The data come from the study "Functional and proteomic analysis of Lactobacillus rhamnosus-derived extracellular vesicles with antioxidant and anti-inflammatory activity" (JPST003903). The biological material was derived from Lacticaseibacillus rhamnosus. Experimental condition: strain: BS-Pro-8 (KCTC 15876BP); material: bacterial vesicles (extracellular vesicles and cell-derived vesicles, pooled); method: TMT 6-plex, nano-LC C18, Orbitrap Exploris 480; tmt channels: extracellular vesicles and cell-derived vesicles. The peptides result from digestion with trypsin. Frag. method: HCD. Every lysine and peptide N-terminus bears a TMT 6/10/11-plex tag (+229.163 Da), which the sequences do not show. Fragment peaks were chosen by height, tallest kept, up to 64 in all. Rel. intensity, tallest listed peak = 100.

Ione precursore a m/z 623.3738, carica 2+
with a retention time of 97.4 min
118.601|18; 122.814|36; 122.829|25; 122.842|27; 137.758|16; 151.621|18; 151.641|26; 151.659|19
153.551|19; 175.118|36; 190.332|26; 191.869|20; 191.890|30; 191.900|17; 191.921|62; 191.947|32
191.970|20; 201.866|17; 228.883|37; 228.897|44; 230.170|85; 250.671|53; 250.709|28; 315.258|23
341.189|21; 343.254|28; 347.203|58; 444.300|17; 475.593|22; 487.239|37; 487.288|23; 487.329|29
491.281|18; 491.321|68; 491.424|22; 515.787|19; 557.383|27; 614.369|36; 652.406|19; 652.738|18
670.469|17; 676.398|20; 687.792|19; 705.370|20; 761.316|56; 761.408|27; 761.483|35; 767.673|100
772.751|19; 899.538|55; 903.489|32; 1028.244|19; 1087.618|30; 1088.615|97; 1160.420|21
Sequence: LTLINDATR
Match confidence: almost certain, 99%
Alternative assignments: none
Chemical formula: C51[13C]4H97N14[15N]O17 | Calculated monoisotopic mass: 1244.7291 Da | Explained intensity: 23% | Backbone bonds with an ion: 6 of 8 | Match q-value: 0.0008 | Measured neutral mass: 1244.733 Da
Ion assignments:
m/z 175.118: y1
m/z 347.203: y3
m/z 903.489: y8
m/z 343.254: b1
m/z 444.300: b2
m/z 557.383: b3
m/z 670.469: b4
m/z 899.538: b6
m/z 315.258: a1
m/z 614.369: precursor-H2O 2+
m/z 230.170: tag ion